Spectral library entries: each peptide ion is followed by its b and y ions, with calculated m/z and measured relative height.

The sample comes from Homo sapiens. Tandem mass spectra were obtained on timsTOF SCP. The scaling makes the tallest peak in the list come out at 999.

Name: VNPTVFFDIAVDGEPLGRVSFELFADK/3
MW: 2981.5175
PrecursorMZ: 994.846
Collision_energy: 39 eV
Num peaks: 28
214.119 311 b2
412.219 661 b4
480.245 299 y4
511.287 999 b5
593.329 222 y5
606.325 241 y10++
658.356 653 b6
691.377 303 y12++
722.372 245 y6
739.904 455 y13++
805.424 424 b7
832.936 467 y15++
869.440 128 y7
890.449 171 y16++
920.451 163 b8
939.983 416 y17++
975.502 544 y18++
1014.033 229 b19++
1032.044 393 y19++
1033.535 253 b9
1089.557 268 y20++
1104.572 86 b10
1163.092 338 y21++
1236.626 268 y22++
1286.160 567 y23++
1336.684 202 y24++
1385.210 288 y25++
1478.800 229 y13

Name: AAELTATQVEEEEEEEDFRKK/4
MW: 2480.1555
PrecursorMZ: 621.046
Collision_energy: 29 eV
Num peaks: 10
486.256 488 b5
557.293 397 b6
669.812 593 y10++
693.404 287 y5
734.334 430 y11++
798.855 999 y12++
848.389 469 y13++
962.942 445 y15++
998.461 354 y16++
1048.985 401 y17++

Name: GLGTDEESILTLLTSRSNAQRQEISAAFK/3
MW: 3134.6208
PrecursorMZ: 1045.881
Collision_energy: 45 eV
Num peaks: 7
294.181 570 y2
365.218 512 y3
444.209 503 b5
523.287 999 y5
893.473 528 y8
902.410 677 b9
1015.494 305 b10

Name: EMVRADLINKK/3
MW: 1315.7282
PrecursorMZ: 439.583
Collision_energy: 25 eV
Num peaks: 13
275.208 462 y2
308.213 689 y5++
365.727 931 y6++
389.251 538 y3
479.296 704 y8++
502.335 726 y4
516.260 772 b4
528.830 984 y9++
585.819 613 b10++
594.350 999 y10++
615.419 401 y5
702.324 280 b6
801.483 424 y7

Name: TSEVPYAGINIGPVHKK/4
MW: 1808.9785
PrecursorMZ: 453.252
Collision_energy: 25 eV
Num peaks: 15
318.130 358 b3
412.267 395 y3
417.198 382 b4
446.772 604 y8++
511.335 148 y4
514.251 987 b5
531.825 999 y10++
567.343 413 y11++
608.388 493 y5
665.409 413 y6
677.314 524 b6
748.351 259 b7
778.493 389 y7
892.536 697 y8
918.457 456 b9

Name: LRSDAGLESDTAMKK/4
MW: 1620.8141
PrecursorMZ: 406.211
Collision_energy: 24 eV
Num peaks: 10
357.224 692 b3
406.248 999 y3
455.221 785 y8++
472.251 585 b4
477.285 628 y4
543.289 564 b5
578.333 549 y5
600.310 778 b6
713.394 514 b7
780.392 250 y7

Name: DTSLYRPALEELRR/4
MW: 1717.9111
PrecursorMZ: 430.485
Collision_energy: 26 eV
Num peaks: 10
222.656 242 y3++
287.177 476 y4++
408.240 493 y6++
417.211 786 b7++
443.759 540 y7++
444.304 276 y3
492.285 999 y8++
573.347 310 y4
651.867 153 y10++
886.510 404 y7